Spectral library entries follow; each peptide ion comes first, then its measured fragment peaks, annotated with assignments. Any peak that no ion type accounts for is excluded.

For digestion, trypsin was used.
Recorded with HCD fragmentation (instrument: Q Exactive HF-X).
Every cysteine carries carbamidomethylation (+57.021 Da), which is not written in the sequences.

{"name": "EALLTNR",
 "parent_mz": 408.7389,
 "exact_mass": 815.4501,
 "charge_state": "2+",
 "mass_to_charge": [173.095, 175.122, 183.079, 201.090, 289.166, 390.215, 503.300, 616.387],
 "abundance": [0.29, 0.45, 0.15, 0.23, 0.16, 1.00, 0.79, 0.34],
 "label": ["a2+", "y1+", "b2-H2O+", "b2+", "y2+", "y3+", "y4+", "y5+"]}
Posterior probability: 99%

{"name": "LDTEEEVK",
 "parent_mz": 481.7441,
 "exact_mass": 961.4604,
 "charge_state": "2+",
 "mass_to_charge": [129.104, 130.088, 147.115, 201.126, 213.090, 229.122, 231.101, 241.087, 246.185, 259.097, 489.190, 504.276, 633.313, 734.367, 831.387, 849.397],
 "abundance": [0.66, 0.20, 0.42, 0.59, 0.10, 0.57, 0.13, 0.12, 0.33, 0.10, 0.21, 0.24, 0.22, 1.00, 0.36, 0.89],
 "label": ["y1-H2O+", "y1-NH3+", "y1+", "a2+", "int(TE-H2O)", "b2+", "int(TE)", "int(EE-H2O)", "y2+", "int(EE)", "int(TEEE)", "y4+", "y5+", "y6+", "y7-H2O+", "y7+"]}
Posterior probability: 99%